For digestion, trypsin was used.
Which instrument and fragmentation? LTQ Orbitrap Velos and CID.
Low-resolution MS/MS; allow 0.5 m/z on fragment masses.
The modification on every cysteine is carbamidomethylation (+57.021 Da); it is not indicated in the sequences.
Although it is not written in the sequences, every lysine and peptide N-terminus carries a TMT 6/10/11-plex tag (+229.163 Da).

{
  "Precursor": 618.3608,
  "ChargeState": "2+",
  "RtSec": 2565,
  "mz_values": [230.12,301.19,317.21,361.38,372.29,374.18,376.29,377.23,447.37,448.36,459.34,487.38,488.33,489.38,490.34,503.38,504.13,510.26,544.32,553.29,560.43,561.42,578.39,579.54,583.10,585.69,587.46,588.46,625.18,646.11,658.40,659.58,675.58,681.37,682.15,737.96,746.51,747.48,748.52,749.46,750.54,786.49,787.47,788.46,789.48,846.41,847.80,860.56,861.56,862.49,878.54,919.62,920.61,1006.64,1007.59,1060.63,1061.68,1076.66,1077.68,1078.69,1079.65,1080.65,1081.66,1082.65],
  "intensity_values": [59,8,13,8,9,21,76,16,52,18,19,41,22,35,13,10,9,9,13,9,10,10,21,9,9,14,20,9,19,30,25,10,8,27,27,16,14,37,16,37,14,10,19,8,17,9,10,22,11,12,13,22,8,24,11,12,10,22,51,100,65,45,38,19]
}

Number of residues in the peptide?
Residue count: 8.

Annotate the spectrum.
376.29 y1 +K
447.37 y2 +A
578.39 y3 +M
749.46 y5 +GN
862.49 y6 +L
919.62 y7 +G
317.21 b1 +S
374.18 b2 +G
487.38 b3 +L
544.32 b4 +G
658.40 b5 +N
789.48 b6 +M
860.56 b7 +A
560.43 y3-18
459.34 a3
377.23 y1 isotope
448.36 y2 isotope
579.54 y3 isotope
659.58 b5 isotope
750.54 y5 isotope
861.56 b7 isotope
920.61 y7 isotope

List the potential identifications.
SGLGNMAK 0.99

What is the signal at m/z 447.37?
m/z 447.37 is due to y2, that is, the last 2 residues (AK), charge 1+.

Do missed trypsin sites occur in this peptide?
Zero.

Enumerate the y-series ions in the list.
y1, y2, y3, y5, y6 and y7.

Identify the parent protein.
DUF1499 domain-containing protein (PECAL_2P05770, A0A8J2WTE6), residues 120 to 127.